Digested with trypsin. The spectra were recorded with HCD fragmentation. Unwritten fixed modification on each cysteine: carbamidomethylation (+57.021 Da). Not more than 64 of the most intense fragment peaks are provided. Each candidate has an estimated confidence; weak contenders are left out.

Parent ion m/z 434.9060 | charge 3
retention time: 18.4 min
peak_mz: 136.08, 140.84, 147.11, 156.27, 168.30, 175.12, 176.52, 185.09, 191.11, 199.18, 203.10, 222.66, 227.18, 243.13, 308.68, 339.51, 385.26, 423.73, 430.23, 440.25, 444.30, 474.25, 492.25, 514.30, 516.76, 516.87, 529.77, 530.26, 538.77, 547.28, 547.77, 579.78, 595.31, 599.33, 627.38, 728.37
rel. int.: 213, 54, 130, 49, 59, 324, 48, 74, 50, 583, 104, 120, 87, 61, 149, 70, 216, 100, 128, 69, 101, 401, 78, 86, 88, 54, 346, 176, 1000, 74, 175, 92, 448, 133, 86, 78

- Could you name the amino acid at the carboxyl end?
  Residue: arginine (R).

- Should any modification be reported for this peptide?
  No modification to report.

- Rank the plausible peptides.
  IIETTEGDLRR (near certain)

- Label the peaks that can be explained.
  y1 at 175.12, internal TT-H2O at 185.09, a2 at 199.18, internal TT at 203.10, y3++ at 222.66, b2 at 227.18, internal IE at 243.13, y5++ at 308.68, y7++ at 423.73, y3 at 444.30, y8++ at 474.25, y9-H2O++ at 529.77, y9-NH3++ at 530.26, y9++ at 538.77, y10++ at 595.31, y5-NH3 at 599.33, y6-NH3 at 728.37